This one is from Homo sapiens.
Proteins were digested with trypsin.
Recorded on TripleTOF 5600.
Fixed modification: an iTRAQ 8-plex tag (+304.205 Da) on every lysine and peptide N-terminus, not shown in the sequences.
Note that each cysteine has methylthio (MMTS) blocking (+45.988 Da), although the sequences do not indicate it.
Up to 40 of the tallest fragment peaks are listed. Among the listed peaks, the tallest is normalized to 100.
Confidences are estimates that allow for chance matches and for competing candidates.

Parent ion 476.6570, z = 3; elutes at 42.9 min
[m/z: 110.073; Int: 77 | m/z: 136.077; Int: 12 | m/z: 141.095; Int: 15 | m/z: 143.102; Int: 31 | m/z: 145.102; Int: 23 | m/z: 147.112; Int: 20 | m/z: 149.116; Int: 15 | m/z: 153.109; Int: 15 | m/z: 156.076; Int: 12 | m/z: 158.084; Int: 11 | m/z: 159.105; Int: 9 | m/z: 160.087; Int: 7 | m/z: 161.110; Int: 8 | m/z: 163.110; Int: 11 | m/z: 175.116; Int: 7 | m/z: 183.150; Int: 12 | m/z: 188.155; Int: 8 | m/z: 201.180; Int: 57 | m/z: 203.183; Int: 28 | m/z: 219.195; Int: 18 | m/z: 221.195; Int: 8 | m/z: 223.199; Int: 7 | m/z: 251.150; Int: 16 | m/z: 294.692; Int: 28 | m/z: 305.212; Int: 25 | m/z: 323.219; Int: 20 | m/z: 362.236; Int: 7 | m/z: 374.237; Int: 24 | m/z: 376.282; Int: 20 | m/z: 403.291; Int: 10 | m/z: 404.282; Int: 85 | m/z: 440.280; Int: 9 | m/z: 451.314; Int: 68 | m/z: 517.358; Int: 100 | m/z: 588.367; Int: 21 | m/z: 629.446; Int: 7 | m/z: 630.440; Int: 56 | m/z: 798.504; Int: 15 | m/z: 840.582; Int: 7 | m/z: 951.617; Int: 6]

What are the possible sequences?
{"VLLPLHK": "95%"}

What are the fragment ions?
451.314  y1 +K
588.367  y2 +H
294.692  y2 2+
798.504  y4 +PL
404.282  b1 +V
517.358  b2 +L
630.440  b3 +L
840.582  b5 +PL
376.282  a1
251.150  internal-LH
110.073  imm. H